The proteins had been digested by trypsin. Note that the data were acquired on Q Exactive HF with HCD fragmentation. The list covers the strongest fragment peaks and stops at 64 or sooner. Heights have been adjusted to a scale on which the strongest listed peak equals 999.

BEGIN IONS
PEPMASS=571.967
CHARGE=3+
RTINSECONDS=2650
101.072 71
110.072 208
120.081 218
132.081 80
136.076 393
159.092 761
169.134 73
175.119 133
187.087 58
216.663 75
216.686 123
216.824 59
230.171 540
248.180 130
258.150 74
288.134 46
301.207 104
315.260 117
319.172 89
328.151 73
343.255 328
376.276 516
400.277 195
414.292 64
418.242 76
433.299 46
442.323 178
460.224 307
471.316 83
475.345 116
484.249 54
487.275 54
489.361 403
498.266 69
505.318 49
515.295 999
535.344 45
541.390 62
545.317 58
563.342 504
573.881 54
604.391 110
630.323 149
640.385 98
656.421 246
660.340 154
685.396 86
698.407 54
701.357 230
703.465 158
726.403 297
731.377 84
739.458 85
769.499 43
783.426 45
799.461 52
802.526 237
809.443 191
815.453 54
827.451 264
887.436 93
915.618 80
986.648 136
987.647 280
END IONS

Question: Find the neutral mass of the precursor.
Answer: 1712.879 Da, which is the difference m/z − 1.00728 multiplied by 3.

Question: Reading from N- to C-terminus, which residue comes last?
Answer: Arginine, symbol R.

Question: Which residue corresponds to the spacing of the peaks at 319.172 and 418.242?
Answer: A difference of 99.070 is observed; it matches valine (V), residue mass 99.068.

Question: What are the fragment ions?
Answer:
  136.076 immonium Y
  159.092 immonium W
  175.119 y1
  230.171 tag ion
  258.150 y5 2+
  288.134 int(TW)
  301.207 b1
  319.172 y3
  400.277 b2
  418.242 y4
  498.266 y5-NH3
  515.295 y5
  535.344 a3
  563.342 b3
  630.323 y6
  698.407 a4
  701.357 y7
  726.403 b4
  799.461 a5
  809.443 b5-H2O
  827.451 b5
  887.436 y8

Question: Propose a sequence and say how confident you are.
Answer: (+229.16)-AVYYTWADPVGSR
Confidence: secure, 99%
Could also be: n/a

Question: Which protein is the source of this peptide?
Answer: Vacuolar protein sorting 13 homolog A (Vps13a, A0A8I5ZVN0), residues 2535 to 2547 (other genes whose proteins hold it: 2).